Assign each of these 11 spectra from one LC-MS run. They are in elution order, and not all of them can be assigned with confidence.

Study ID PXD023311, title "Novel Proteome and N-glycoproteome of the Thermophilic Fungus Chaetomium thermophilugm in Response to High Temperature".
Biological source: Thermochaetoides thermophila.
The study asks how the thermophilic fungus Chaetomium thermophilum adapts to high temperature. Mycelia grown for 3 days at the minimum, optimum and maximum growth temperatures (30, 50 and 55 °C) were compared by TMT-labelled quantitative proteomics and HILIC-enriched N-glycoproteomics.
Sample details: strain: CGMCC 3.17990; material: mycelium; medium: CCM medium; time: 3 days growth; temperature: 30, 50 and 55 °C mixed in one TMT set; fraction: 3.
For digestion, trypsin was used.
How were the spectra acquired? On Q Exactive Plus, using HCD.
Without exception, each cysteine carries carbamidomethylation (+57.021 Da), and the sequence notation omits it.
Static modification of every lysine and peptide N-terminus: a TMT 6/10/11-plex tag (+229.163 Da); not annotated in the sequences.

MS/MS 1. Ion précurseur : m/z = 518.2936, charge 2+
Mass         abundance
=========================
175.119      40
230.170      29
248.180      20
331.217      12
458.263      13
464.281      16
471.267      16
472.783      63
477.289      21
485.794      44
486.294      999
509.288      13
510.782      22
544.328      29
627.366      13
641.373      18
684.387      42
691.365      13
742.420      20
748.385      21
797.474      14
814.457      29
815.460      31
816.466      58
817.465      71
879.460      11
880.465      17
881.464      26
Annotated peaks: y1 (175.119), b1 (331.217), b4 (544.328), b5 (691.365), b6 (748.385), y7-64 (641.373), b5-64 (627.366), b6-64 (684.387), b7-64 (797.474), p-64(2+) (486.294), p-18(2+) (509.288), cleaved tag (230.170)
What it could be: {"TAAAM(+15.99)GIR": "very likely"}
Calculated monoisotopic mass: 1034.5746 Da; Measured neutral mass: 1034.573 Da

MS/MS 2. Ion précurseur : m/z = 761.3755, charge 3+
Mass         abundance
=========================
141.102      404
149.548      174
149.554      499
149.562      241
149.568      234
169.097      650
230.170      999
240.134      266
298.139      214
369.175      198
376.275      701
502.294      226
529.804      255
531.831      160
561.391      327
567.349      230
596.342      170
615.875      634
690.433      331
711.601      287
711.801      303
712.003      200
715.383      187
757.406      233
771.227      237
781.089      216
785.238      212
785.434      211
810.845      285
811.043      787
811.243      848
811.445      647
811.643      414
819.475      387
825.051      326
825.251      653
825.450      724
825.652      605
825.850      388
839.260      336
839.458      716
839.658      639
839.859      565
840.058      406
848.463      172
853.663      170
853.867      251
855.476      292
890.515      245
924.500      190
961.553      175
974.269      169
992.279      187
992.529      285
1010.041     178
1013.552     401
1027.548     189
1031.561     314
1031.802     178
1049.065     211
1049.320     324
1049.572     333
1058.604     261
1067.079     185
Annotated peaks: no ion series assigned
What it could be: unidentified
Measured neutral mass: 2281.105 Da

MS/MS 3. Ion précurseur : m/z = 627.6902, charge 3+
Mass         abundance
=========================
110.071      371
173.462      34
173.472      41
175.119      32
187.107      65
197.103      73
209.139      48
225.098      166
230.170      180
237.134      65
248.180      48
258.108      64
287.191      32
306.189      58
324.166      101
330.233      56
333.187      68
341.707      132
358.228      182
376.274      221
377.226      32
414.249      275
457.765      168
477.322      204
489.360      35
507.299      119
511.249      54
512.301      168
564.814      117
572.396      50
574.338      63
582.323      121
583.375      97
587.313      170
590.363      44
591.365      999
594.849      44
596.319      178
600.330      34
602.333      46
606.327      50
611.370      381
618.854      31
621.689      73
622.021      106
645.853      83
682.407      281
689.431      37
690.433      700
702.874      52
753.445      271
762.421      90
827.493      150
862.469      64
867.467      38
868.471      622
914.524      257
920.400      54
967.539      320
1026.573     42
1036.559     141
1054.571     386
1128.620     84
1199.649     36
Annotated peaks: y1 (376.274), y2 (477.322), y3 (591.365), y4 (690.433), y5 (827.493), y5(2+) (414.249), y6 (914.524), y6(2+) (457.765), y7(2+) (507.299), y8 (1128.620), y8(2+) (564.814), y9 (1199.649), y9(2+) (600.330), y13(2+) (762.421), b1 (287.191), b2 (358.228), b4 (512.301), b5 (611.370), b6 (682.407), b7 (753.445), b8 (868.471), b9 (967.539), b10 (1054.571), b11(2+) (596.319), b12(2+) (645.853), b13(2+) (702.874), y3-17 (574.338), b10-18 (1036.559), b11-18(2+) (587.313), a2 (330.233), a5 (583.375), a10 (1026.573), p-18(3+) (621.689), p-17(3+) (622.021), int. VS (187.107), int. SH-28 (197.103), int. HV-28 (209.139), int. SH (225.098), int. HV (237.134), int. AAD (258.108), int. VSH (324.166), int. PGVAAD (511.249), H immonium (110.071), cleaved tag (230.170)
What it could be: {"GAPGVAADVSHVNTK": "near certain"}
Calculated monoisotopic mass: 1880.0522 Da; Measured neutral mass: 1880.049 Da

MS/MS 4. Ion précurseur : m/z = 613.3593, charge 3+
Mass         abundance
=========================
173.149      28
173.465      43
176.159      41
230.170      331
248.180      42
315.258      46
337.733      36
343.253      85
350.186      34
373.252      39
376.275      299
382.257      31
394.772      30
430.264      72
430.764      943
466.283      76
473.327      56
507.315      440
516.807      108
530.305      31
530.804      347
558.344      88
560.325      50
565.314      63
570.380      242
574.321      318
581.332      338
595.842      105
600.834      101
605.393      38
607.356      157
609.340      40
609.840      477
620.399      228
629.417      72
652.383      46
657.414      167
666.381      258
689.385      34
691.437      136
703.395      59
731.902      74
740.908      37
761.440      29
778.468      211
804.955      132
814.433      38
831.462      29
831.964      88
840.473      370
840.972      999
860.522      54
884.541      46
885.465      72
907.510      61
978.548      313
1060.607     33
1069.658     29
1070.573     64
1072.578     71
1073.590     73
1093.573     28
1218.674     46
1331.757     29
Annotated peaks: y1 (376.275), y2 (507.315), y3 (620.399), y4 (691.437), y5 (778.468), y6 (907.510), y7 (978.548), y8 (1093.573), y10(2+) (761.440), b2(2+) (337.733), b3(2+) (373.252), b4 (860.522), b4(2+) (430.764), b5(2+) (466.283), b6 (1060.607), b6(2+) (530.804), b7(2+) (574.321), b8 (1218.674), b8(2+) (609.840), b9 (1331.757), b9(2+) (666.381), b10(2+) (731.902), b7-18(2+) (565.314), b8-18(2+) (600.834), p-18(3+) (607.356), cleaved tag (230.170)
What it could be: {"SKADAESAIMK": "near certain"}
Calculated monoisotopic mass: 1837.0588 Da; Measured neutral mass: 1837.056 Da
Looks chimeric with: LTNVPPK, charge 2, m/z 613.90; its peaks: y2 (473.327), b3 (558.344), y3 (570.380), b4 (657.414), y6 (884.541)

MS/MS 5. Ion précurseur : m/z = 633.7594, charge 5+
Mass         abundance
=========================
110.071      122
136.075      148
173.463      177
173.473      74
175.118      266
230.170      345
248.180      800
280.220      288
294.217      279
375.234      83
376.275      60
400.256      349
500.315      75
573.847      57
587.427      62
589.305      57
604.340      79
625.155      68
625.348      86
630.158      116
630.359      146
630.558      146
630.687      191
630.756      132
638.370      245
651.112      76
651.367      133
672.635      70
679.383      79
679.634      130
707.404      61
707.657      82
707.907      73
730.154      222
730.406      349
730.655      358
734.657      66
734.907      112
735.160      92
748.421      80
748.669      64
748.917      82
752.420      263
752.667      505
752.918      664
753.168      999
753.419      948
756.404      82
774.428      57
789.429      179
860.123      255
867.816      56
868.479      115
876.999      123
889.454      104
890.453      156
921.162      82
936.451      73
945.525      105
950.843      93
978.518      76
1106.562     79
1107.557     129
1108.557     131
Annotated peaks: no ion series assigned
What it could be: no confident match
Measured neutral mass: 3163.761 Da

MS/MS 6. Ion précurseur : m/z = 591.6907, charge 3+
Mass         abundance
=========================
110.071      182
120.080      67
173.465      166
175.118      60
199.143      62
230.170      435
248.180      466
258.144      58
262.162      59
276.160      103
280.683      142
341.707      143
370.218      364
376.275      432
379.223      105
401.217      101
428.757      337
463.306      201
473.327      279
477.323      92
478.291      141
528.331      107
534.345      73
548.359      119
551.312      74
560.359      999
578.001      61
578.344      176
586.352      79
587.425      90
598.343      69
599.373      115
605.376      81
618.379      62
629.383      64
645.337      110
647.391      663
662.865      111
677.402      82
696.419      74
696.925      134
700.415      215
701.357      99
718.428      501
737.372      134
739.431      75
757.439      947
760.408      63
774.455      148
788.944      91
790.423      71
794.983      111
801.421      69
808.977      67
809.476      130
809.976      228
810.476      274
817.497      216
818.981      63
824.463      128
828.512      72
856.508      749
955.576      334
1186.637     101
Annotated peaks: no ion series assigned
What it could be: none found
Measured neutral mass: 1772.050 Da
A peptide near this m/z would explain some peaks: VAGAATGVVVASPSK, charge 3, m/z 591.36; its peaks: y1 (376.275), y2 (463.306), b4 (528.331), y3 (560.359), b5 (599.373), y4 (647.391), b6 (700.415), y5 (718.428), b7 (757.439), y6 (817.497), b8 (856.508), b9 (955.576)

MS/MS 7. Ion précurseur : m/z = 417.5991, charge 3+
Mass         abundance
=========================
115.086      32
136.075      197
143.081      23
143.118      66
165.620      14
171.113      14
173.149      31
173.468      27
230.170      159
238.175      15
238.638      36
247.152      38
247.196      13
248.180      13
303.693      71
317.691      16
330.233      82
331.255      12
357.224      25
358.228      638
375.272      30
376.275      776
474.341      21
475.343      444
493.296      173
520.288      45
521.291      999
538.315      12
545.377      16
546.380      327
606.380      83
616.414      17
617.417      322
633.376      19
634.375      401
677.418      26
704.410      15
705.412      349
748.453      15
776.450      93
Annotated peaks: y1 (376.275), y2 (475.343), y2(2+) (238.175), y3 (546.380), y4 (617.417), b1 (358.228), b2 (521.291), b3 (634.375), b4 (705.412), b5 (776.450), a1 (330.233), a2 (493.296), a3 (606.380), a4 (677.418), a5 (748.453), int. AA-28 (115.086), int. AA (143.081), int. AV-28 (143.118), int. AV (171.113), Y immonium (136.075), cleaved tag (230.170)
What it could be: {"QYIAAVK": "near certain"}
Calculated monoisotopic mass: 1249.7800 Da; Measured neutral mass: 1249.775 Da

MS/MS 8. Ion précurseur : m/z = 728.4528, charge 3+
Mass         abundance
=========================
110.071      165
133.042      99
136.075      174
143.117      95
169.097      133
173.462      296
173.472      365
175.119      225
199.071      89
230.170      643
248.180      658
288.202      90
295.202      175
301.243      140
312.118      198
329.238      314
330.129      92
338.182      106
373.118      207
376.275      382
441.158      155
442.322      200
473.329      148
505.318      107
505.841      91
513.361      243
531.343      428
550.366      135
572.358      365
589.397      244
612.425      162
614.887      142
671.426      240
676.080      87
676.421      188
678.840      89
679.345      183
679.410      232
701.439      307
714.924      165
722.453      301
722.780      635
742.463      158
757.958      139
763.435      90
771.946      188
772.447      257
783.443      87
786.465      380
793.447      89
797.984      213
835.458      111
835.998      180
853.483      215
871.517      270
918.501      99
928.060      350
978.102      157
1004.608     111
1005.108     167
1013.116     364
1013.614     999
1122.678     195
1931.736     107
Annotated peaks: y1 (175.119), y3 (589.397), y3(2+) (295.202), y5(2+) (531.343), y10(2+) (757.958), y11(2+) (786.465), y12(2+) (835.998), y13(2+) (871.517), y14(2+) (928.060), b1 (329.238), b2 (442.322), b3 (513.361), b4 (612.425), b10 (1122.678), b12(2+) (797.984), a1 (301.243), p-18(3+) (722.453), p-17(3+) (722.780), cleaved tag (230.170)
What it could be: {"VLAVGPGALDKDGKR": "near certain"}
Calculated monoisotopic mass: 2182.3406 Da; Measured neutral mass: 2182.337 Da

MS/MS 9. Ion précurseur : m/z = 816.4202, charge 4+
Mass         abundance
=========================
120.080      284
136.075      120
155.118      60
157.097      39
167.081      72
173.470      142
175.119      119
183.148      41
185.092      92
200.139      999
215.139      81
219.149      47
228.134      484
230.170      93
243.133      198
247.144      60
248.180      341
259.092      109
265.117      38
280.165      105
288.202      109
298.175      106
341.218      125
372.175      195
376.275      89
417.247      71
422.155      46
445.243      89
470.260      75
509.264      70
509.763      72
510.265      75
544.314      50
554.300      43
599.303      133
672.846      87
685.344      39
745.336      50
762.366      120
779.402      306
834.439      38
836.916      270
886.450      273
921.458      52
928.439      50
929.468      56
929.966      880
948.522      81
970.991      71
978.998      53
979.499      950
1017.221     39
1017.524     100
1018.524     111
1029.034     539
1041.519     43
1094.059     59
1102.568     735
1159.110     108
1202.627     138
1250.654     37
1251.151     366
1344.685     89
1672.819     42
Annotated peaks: no ion series assigned
What it could be: unknown
Measured neutral mass: 3261.652 Da

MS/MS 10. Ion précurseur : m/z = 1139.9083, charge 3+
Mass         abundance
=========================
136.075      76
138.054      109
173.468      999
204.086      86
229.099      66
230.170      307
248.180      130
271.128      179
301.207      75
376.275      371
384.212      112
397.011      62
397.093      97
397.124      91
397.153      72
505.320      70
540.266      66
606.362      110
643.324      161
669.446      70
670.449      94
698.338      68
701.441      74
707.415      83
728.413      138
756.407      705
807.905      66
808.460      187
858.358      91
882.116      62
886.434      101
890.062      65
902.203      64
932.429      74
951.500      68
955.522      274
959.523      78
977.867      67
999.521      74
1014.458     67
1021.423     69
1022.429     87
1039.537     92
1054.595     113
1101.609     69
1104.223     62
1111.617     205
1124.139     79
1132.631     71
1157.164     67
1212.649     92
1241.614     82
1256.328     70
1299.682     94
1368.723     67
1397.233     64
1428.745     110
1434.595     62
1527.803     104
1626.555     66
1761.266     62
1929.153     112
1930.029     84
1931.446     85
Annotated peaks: no ion series assigned
What it could be: no reliable match
Measured neutral mass: 3416.703 Da

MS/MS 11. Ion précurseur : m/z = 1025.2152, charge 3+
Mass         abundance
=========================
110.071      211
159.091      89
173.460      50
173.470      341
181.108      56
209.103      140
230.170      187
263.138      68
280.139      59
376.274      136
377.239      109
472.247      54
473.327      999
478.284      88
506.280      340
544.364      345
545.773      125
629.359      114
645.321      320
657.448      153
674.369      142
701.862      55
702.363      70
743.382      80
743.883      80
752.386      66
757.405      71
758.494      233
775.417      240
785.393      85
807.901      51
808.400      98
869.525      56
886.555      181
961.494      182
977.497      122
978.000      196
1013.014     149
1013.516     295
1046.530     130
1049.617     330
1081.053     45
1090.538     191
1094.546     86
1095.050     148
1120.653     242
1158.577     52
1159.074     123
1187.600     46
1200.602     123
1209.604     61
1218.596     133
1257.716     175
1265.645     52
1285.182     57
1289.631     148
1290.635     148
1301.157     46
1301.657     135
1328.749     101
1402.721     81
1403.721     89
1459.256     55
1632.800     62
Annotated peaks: y1 (376.274), y2 (473.327), y3 (544.364), y4 (657.448), y5 (758.494), y6 (886.555), y7 (1049.617), y8 (1120.653), y9 (1257.716), y9(2+) (629.359), y10 (1328.749), b1 (377.239), b2 (506.280), b4 (674.369), b5 (775.417), b6 (961.494), b7 (1090.538), b8 (1218.596), b9 (1289.631), b10 (1402.721), b12 (1632.800), b15(2+) (977.497), b16(2+) (1013.014), b17(2+) (1094.546), b18(2+) (1158.577), b20(2+) (1265.645), b21(2+) (1301.157), y6-17 (869.525), b5-18 (757.405), a2 (478.284), int. AH-28 (181.108), int. AH (209.103), int. AHA (280.139), H immonium (110.071), W immonium (159.091), cleaved tag (230.170), b15(2+) M+1 (978.000), b16(2+) M+1 (1013.516), b17(2+) M+1 (1095.050), b18(2+) M+1 (1159.074), b9 M+1 (1290.635), b21(2+) M+1 (1301.657), b10 M+1 (1403.721)
What it could be: {"FEPATWEQALTEIAHAYQTLAPK": "near certain"}
Calculated monoisotopic mass: 3072.6326 Da; Measured neutral mass: 3072.624 Da